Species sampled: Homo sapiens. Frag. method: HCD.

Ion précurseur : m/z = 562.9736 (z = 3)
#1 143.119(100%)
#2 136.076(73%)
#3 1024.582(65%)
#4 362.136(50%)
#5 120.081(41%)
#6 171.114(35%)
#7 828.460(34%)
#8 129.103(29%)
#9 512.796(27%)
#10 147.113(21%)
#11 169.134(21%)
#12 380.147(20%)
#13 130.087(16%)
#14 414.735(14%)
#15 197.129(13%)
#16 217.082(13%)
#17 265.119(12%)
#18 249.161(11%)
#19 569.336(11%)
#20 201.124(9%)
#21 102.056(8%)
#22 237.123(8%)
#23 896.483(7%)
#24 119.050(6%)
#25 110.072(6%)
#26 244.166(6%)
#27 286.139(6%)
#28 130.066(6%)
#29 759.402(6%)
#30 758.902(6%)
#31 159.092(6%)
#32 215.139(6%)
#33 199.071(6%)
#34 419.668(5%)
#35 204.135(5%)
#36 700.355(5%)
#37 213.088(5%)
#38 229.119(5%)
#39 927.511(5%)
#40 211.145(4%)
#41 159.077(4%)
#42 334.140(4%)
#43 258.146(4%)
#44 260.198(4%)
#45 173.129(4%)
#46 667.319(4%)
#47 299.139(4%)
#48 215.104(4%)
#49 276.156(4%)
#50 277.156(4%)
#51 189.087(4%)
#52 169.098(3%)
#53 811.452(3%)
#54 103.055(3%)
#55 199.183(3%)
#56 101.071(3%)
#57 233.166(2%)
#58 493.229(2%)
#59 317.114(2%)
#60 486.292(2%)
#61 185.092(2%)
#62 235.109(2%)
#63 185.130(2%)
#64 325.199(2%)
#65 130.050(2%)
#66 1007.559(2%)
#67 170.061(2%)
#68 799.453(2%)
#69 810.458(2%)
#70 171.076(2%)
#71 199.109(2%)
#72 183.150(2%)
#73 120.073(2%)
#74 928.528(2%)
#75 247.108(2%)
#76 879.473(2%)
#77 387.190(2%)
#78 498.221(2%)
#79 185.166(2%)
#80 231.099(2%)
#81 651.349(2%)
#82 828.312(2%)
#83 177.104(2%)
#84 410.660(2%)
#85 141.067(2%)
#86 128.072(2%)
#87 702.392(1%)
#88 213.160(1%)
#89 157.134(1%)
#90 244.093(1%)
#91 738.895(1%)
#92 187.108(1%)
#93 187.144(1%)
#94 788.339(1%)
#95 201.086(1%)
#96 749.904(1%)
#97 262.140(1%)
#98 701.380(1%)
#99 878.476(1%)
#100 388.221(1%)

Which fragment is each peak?
y(1)+ = 147.113 | y(2)+ = 276.156 | y(7)+ = 828.460 | y(7)++ = 414.735 | y(8)+ = 927.511 | y(9)+ = 1024.582 | y(9)++ = 512.796 | y(10)++ = 569.336 | y(12)++ = 701.380 | y(13)++ = 758.902 | b(2)+ = 171.114 | b(3)+ = 286.139 | b(4)+ = 387.190 | y(1)-H2O+ = 129.103 | y(1)-NH3+ = 130.087 | y(2)-NH3++ = 130.066 | y(7)-H2O+ = 810.458 | y(9)-NH3+ = 1007.559 | y(13)-H2O++ = 749.904 | a(2)+ = 143.119 | a(3)+ = 258.146 | int PA = 169.098 | int PV-CO = 169.134 | int IP-CO = 183.150 | int VD-CO = 187.108 | int DT-CO = 189.087 | int PV = 197.129 | int DT-H2O = 199.071 | int DL-CO = 201.124 | int IP = 211.145 | int VD = 215.104 | int DT = 217.082 | int DL = 229.119 | int TY-CO = 237.123 | int TY-H2O = 247.108 | int YI-CO = 249.161 | int TY = 265.119 | int YI = 277.156 | int PAR = 325.199 | int DTY-H2O = 362.136 | int DTY = 380.147 | int DTYI = 493.229 | immonium E = 102.056 | immonium Y = 136.076 | y(13)++ isotope = 759.402

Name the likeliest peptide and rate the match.
1. AVDTYIPVPARDLEK (confidence 0.90)

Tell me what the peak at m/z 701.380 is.
m/z 701.380 corresponds to y(12)++, i.e. the last 12 residues (TYIPVPARDLEK), charge 2+.

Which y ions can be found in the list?
y1, y2, y7, y8, y9, y10, y12 and y13.